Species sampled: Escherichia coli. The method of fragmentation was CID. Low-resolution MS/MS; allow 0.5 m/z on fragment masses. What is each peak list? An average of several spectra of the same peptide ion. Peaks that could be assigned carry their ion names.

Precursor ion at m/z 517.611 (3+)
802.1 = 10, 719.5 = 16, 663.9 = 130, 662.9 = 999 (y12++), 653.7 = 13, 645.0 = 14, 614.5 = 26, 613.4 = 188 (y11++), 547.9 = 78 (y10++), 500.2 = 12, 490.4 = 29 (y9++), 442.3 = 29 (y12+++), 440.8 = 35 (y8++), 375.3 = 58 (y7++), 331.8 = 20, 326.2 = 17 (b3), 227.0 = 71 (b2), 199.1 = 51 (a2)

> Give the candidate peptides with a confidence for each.
LIVMDVMSPGHPVR
ID confidence: very strong